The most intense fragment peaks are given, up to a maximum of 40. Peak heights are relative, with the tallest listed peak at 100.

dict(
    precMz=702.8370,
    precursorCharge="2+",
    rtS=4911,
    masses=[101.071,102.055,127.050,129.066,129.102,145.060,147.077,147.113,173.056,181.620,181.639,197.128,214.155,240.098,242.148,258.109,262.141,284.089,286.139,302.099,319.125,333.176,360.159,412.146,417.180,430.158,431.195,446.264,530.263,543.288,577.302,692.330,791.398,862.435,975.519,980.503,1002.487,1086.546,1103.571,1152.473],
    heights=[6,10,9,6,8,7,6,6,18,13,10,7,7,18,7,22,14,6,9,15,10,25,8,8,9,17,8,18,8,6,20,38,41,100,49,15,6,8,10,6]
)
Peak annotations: y1 +K (147.11) | y2 +D (262.14) | y3 +A (333.18) | y4 +L (446.26) | y5 +M (577.30) | y6 +D (692.33) | y7 +V (791.40) | y8 +A (862.44) | y9 +L (975.52) | y10 +Q (1103.57) | b2 +GD (173.06) | b3 +E (302.10) | b4 +Q (430.16) | y1-H2O (129.10) | y10-NH3 (1086.55) | y10-H2O(2+) (543.29) | b3-H2O (284.09) | b4-H2O (412.15) | a2 (145.06) | internal-EQ-H2O (240.10) | internal-EQ (258.11) | internal-AVD (286.14) | internal-DML (360.16) | internal-AVDM (417.18) | internal-DMLA (431.20) | Q immonium (101.07) | E immonium (102.06)
Top hit: GDEQLAVDMLADK, near certain, 99%
Formula: C58H97N15O23S | Theoretical neutral mass: 1403.6602 Da | Error: -0.6 ppm | Bond coverage: 11 of 12 | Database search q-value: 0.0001 | Measured neutral mass: 1403.659 Da

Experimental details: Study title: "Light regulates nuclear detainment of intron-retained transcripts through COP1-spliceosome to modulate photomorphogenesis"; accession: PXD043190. Taxon: Arabidopsis thaliana. Experimental condition: genotype: DCS1 overexpression (YFP tag); treatment: immunoprecipitation bait DCS1 (YFP tag). The protease here was trypsin. How were the spectra acquired? On Orbitrap Fusion, using HCD.